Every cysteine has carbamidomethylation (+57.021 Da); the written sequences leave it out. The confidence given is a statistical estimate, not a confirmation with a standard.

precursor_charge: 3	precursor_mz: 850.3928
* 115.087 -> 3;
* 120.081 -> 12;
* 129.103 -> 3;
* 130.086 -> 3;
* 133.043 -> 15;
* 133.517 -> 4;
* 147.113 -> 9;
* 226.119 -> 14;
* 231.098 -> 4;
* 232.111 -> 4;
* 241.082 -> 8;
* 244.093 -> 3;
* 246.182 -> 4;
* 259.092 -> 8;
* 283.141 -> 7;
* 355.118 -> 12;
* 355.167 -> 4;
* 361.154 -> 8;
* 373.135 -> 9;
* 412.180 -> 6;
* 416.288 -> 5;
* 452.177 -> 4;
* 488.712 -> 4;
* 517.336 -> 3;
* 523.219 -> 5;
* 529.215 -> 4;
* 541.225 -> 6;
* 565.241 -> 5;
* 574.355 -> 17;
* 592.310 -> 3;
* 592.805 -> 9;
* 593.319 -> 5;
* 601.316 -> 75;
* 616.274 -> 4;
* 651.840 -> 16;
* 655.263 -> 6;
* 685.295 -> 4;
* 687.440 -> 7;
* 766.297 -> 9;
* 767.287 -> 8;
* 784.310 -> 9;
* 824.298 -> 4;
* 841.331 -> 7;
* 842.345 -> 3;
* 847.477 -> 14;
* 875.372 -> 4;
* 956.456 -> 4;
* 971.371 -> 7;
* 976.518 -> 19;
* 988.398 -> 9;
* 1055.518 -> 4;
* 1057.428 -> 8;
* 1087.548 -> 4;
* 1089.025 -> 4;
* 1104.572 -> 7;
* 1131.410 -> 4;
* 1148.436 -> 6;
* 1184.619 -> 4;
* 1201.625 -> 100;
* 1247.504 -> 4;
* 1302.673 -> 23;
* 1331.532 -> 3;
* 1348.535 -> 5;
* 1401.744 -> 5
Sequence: EENPANEGFCVTPQECLGTGLVK
Assignment confidence: almost certain, 99%
Other contenders: none close
PTMs: only the fixed ones; Formula: C107H169N29O39S2; Calculated monoisotopic mass: 2548.1574 Da; Precursor mass error: -0.3 ppm; Bonds covered: 19 of 22; Observed mass: 2548.157 Da
Peak labels:
m/z 147.113: y1+
m/z 246.182: y2+
m/z 416.288: y4+
m/z 517.336: y5+
m/z 574.355: y6+
m/z 687.440: y7+
m/z 847.477: y8+
m/z 976.518: y9+
m/z 1104.572: y10+
m/z 1201.625: y11+
m/z 601.316: y11++
m/z 1302.673: y12+
m/z 651.840: y12++
m/z 1401.744: y13+
m/z 1089.025: y20++
m/z 259.092: b2+
m/z 373.135: b3+
m/z 541.225: b5+
m/z 655.263: b6+
m/z 784.310: b7+
m/z 841.331: b8+
m/z 988.398: b9+
m/z 1148.436: b10+
m/z 1247.504: b11+
m/z 1348.535: b12+
m/z 129.103: y1-H2O+
m/z 130.086: y1-NH3+
m/z 1087.548: y10-NH3+
m/z 592.310: y11-H2O++
m/z 592.805: y11-NH3++
m/z 241.082: b2-H2O+
m/z 452.177: b4-H2O+
m/z 523.219: b5-H2O+
m/z 766.297: b7-H2O+
m/z 767.287: b7-NH3+
m/z 824.298: b8-NH3+
m/z 971.371: b9-NH3+
m/z 1131.410: b10-NH3+
m/z 1331.532: b12-NH3+
m/z 231.098: a2+
m/z 226.119: internal PQ
m/z 244.093: internal EN
m/z 283.141: internal NPA
m/z 361.154: internal CVT
m/z 412.180: internal ENPA
m/z 616.274: internal PANEGF
m/z 685.295: internal PQECLG
m/z 120.081: immonium F
m/z 133.043: immonium C(cam)

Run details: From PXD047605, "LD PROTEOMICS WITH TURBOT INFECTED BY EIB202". Taxonomy: Scophthalmus maximus. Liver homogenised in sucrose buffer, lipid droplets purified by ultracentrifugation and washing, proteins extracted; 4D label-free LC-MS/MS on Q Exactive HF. Experimental condition: material: liver lipid droplets; time: 48 hours post-injection; treatment: PBS injection (control). Proteolysis was carried out with trypsin. MS2 spectra: HCD, acquired on Q Exactive HF.